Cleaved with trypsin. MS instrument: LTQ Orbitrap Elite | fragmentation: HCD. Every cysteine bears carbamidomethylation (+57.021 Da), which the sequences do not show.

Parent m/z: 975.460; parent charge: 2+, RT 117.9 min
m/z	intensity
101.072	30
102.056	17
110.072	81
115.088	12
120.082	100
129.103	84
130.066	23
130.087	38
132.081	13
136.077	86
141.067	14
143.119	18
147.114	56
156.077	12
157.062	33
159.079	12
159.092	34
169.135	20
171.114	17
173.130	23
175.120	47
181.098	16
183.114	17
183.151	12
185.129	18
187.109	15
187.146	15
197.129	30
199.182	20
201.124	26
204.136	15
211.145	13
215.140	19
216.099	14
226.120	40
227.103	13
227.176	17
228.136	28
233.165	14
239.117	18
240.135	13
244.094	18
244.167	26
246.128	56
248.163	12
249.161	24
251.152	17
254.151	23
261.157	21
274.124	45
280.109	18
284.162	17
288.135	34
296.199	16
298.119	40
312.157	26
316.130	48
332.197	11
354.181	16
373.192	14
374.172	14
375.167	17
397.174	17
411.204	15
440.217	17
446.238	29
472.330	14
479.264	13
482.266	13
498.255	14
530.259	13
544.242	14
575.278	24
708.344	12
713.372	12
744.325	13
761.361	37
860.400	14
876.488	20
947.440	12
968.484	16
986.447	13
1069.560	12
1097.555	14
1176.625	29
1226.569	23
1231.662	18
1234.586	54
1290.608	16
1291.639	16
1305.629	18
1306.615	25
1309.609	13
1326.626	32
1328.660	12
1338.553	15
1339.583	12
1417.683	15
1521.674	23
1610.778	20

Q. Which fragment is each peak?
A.
147.114: y1 +K
261.157: y2 +N
446.238: y4 +AN
575.278: y5 +E
761.361: y6 +W
1234.586: y10
1305.629: y11 +A
316.130: b2 +EW
129.103: y1-18
130.087: y1-17
298.119: b2-18
411.204: b3-18
102.056: a1
288.135: a2
375.167: int. PYN
136.077: immonium Y
159.092: immonium W

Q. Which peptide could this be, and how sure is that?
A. EWLSEAPYNVWEANNK (0.98)

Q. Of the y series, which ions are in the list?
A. y1, y2, y4, y5, y6, y10 and y11.

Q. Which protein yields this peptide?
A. Mitochondrial import inner membrane translocase subunit TIM44 (TIM44, Q5A7M2), residues 308 to 323.

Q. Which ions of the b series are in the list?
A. b2.